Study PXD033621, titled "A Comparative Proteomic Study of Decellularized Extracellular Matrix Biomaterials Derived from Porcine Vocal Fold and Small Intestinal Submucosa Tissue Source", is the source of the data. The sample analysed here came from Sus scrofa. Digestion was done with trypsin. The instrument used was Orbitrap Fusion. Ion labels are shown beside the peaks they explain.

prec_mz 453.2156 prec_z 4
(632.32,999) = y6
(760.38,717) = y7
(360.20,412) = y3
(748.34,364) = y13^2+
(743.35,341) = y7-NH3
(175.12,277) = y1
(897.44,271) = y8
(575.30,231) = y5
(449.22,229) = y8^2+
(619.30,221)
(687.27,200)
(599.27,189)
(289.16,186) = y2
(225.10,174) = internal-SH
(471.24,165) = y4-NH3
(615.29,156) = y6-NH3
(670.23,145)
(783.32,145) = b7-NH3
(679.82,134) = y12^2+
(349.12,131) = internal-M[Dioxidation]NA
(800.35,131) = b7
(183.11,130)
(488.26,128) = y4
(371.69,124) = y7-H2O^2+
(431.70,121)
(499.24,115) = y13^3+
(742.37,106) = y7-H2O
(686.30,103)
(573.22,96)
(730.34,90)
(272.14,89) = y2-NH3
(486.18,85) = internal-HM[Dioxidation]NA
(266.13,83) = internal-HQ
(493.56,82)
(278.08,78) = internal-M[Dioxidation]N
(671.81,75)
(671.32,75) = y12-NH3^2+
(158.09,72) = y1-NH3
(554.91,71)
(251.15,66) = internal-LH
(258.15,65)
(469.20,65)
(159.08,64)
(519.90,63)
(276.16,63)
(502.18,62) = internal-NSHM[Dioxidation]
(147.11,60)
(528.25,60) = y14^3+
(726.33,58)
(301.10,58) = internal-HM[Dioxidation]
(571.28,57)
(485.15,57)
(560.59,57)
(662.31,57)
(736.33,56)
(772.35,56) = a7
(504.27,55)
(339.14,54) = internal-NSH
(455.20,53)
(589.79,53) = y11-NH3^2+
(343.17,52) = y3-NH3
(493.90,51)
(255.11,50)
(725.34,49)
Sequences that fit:
1. LNSHM[Dioxidation]NALHQGSQANR [fairly high]
Mods: dioxidation on M5 | Order not shown by the fragments: L1-N2, M5-A7